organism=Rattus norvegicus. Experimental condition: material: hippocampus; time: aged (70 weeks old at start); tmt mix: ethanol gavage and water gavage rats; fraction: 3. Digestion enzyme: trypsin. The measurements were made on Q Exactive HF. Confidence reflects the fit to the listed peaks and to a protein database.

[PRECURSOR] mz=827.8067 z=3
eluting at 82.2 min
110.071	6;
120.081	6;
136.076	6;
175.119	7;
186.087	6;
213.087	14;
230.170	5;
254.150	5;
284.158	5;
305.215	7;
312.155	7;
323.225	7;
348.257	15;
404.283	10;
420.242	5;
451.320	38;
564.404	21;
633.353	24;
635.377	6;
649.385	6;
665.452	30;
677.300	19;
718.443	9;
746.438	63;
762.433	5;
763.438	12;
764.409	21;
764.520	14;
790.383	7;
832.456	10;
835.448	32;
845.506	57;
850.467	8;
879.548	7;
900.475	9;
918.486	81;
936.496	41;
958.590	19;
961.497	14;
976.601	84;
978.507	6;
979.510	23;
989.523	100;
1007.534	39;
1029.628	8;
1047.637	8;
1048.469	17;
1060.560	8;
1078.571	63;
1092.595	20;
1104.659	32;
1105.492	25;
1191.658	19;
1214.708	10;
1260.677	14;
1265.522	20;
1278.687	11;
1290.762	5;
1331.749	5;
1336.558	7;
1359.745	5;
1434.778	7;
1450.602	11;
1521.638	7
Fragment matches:
| m/z | ion |
|---|---|
| 451.320 | y1 |
| 564.404 | y2 |
| 665.452 | y3 |
| 764.520 | y4 |
| 879.548 | y5 |
| 976.601 | y6 |
| 1047.637 | y7 |
| 1104.659 | y8 |
| 1290.762 | y10 |
| 404.283 | b1 |
| 649.385 | b4 |
| 764.409 | b5 |
| 835.448 | b6 |
| 936.496 | b7 |
| 1007.534 | b8 |
| 1078.571 | b9 |
| 1191.658 | b10 |
| 1278.687 | b11 |
| 1434.778 | b13 |
| 958.590 | y6-H2O |
| 1029.628 | y7-H2O |
| 918.486 | b7-H2O |
| 989.523 | b8-H2O |
| 1060.560 | b9-H2O |
| 1260.677 | b11-H2O |
| 1359.745 | b12-H2O |
| 213.087 | internal PD |
| 312.155 | internal PDV |
| 305.215 | intact tag |
Proposed peptide: [TMTpro]-VSGTDATAALSVGAPDVTLK[TMTpro] [0.99]
Elemental formula: C96[13C]14H187N23[15N]4O36 | Explained intensity: 62% | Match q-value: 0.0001 | Taxon: Rattus norvegicus | Order not fixed by the main ion series: S2-T4